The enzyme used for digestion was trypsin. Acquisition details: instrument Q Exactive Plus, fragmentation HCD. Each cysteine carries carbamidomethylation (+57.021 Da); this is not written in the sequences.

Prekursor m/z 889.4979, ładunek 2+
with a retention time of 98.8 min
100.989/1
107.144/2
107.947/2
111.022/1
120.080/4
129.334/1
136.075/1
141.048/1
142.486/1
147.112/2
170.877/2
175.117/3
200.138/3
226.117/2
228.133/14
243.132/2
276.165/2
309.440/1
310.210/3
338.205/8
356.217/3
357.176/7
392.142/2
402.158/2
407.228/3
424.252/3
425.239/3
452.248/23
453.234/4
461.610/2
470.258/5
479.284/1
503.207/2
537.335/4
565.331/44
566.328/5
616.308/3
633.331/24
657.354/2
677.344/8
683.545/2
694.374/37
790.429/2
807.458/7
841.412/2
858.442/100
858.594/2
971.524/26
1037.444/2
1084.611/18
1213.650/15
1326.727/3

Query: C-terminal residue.
That is arginine (R).

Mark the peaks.
y1+ at 175.117, y2+ at 276.165, y5+ at 633.331, y7+ at 858.442, y8+ at 971.524, y9+ at 1084.611, y10+ at 1213.650, y11+ at 1326.727, b3+ at 338.205, b4+ at 452.248, b5+ at 565.331, b6+ at 694.374, b7+ at 807.458, y5-NH3+ at 616.308, y7-NH3+ at 841.412, b6-NH3+ at 677.344, b7-NH3+ at 790.429, a3+ at 310.210, a4+ at 424.252, a5+ at 537.335, internal-IN-CO at 200.138, internal-PQ at 226.117, internal-IN at 228.133, internal-LE at 243.132, internal-LEL at 356.217, internal-NLE at 357.176, internal-INLE at 470.258, imm. Y at 136.075

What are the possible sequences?
- [-17.0265]-QLINLELLPQPPYTR [0.99]

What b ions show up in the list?
b3, b4, b5, b6 and b7.

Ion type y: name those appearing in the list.
y1, y2, y5, y7, y8, y9, y10 and y11.